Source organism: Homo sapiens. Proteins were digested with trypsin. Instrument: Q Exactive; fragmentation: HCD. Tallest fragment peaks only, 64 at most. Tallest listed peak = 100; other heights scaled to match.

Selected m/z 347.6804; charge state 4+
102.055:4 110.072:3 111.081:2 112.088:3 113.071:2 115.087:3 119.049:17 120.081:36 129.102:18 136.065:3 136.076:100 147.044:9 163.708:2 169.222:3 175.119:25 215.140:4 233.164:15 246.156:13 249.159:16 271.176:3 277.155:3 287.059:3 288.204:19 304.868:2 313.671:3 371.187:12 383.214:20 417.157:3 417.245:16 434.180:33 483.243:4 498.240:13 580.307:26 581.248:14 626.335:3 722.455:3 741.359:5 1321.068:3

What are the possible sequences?
YLQELDKDHAR (99%)

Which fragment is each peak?
102.055 → E immonium
110.072 → H immonium
112.088 → R-NH3 immonium
136.076 → Y immonium
175.119 → y1
246.156 → y2
249.159 → a2
277.155 → b2
313.671 → y5++
371.187 → y6++
383.214 → y3
483.243 → y8-H2O++
498.240 → y4
626.335 → y5
741.359 → y6

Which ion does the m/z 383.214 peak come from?
Peak m/z 383.214 -> y3: the last 3 residues (HAR), charge 1+.

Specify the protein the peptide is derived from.
3-galactosyl-N-acetylglucosaminide 4-alpha-L-fucosyltransferase FUT3 (FUT3, P21217), residues 305 to 315; the same sequence is also encoded elsewhere (other genes: 2).

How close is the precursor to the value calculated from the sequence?
Taking 347.6796 as the calculated m/z, the error equals +2.4 ppm.